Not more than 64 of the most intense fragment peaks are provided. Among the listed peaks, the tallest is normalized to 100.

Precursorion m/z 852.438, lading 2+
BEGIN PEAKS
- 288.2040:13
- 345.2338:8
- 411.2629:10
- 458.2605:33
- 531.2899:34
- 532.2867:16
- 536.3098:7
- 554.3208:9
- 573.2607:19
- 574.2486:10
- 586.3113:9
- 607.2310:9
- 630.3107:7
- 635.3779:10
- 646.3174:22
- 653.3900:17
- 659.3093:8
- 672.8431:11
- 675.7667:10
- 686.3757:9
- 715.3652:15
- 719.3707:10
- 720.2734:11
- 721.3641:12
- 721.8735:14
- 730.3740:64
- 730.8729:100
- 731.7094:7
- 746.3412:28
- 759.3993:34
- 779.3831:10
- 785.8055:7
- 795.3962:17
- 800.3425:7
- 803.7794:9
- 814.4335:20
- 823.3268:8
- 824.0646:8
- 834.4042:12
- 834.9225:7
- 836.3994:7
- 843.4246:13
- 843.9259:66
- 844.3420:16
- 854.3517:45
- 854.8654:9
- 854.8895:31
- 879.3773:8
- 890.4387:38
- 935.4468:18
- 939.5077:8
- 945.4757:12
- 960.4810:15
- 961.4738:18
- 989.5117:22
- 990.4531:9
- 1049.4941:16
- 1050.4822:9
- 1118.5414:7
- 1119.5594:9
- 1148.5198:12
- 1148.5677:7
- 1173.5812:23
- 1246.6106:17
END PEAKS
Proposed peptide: KLTDQEVMIDNEIR 99%
PTMs: none
Molecular formula: C71H122N20O26S
Monoisotopic mass: 1702.8560 Da
Share of listed intensity explained: 34%
Bond coverage: 8 of 13
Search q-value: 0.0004
Measured neutral mass: 1702.861 Da
Marked peaks: 288.2040: y(2), 458.2605: b(4), 531.2899: y(4), 646.3174: y(5), 715.3652: b(6), 759.3993: y(6), 779.3831: y(13)-H2O(2+), 814.4335: b(7), 843.4246: p-H2O(2+), 843.9259: p-NH3(2+), 890.4387: y(7), 945.4757: b(8), 989.5117: y(8), 1118.5414: y(9), 1173.5812: b(10), 1246.6106: y(10)

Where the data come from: Species of origin: Adineta vaga. Sample details: material: whole animal soluble protein extract. Cleaved with trypsin. The instrument in this experiment was timsTOF Pro.